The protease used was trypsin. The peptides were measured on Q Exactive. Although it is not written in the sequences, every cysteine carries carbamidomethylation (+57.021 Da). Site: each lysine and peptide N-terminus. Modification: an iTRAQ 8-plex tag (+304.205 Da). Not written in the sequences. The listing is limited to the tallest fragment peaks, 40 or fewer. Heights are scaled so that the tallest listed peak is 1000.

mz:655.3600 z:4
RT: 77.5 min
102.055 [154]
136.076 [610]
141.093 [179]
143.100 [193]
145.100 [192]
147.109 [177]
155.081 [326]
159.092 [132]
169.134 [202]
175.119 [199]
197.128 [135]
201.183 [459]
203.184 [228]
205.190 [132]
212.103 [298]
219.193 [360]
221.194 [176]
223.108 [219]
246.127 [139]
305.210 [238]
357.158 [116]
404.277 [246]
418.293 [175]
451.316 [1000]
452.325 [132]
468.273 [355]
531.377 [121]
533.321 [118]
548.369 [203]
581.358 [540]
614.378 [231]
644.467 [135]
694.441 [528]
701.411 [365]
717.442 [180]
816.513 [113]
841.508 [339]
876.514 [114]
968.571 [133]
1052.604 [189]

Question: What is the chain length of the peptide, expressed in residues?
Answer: Peptide length = 17 residues.

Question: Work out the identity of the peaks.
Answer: 102.055 -> imm. E | 136.076 -> imm. Y | 155.081 -> int. PG | 169.134 -> int. PV-CO | 197.128 -> int. PV | 212.103 -> int. PN | 305.210 -> cleaved tag | 357.158 -> int. PVC | 451.316 -> y1 | 468.273 -> b1 | 581.358 -> b2 | 614.378 -> y2 | 694.441 -> b3 | 701.411 -> y3 | 841.508 -> b4 | 968.571 -> y6 | 1052.604 -> b6

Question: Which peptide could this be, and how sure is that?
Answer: YLIFPNPVCLEPGISYK
Match probability: 0.90

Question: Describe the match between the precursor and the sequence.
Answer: The calculated m/z equals 655.3683; accordingly, the error equals -12.6 ppm.

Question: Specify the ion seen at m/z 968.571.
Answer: At m/z 968.571: y6, corresponding to the last 6 residues (PGISYK), charge 1+.

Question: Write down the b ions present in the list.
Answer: b1, b2, b3, b4 and b6.